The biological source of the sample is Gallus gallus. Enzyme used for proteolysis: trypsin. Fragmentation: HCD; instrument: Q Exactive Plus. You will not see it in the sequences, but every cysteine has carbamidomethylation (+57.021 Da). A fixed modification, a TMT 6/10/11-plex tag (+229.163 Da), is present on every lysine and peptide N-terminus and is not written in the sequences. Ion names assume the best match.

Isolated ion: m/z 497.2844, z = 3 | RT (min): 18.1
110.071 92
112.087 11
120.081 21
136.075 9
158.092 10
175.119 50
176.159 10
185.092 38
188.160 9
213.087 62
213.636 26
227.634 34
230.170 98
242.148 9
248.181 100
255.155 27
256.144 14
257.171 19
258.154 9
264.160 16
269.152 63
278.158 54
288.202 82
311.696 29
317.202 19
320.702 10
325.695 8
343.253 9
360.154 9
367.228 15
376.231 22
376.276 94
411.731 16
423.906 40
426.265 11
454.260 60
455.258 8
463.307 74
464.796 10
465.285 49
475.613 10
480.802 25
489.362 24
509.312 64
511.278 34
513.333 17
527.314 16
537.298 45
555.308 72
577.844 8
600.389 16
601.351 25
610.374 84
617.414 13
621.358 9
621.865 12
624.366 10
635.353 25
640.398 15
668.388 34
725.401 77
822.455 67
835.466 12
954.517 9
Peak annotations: y1 (376.276) | y2 (463.307) | y3 (610.374) | y4 (725.401) | y5 (822.455) | y5(2+) (411.731) | b1 (317.202) | b2 (454.260) | b2(2+) (227.634) | b3 (555.308) | b3(2+) (278.158) | b4 (668.388) | b3-18 (537.298) | b3-18(2+) (269.152) | b4-18(2+) (325.695) | a2 (426.265) | a3 (527.314) | a4 (640.398) | int PD-28 (185.092) | int PD (213.087) | int PDF (360.154) | imm(H) (110.071) | imm(F) (120.081) | intact tag (230.170)
Top candidate: SHTLPDFSK
Match probability: 0.99
Formula: C62[13C]8H110N14[15N]2O19
Backbone bonds with an ion: 8 of 8
Measured neutral mass: 1488.831 Da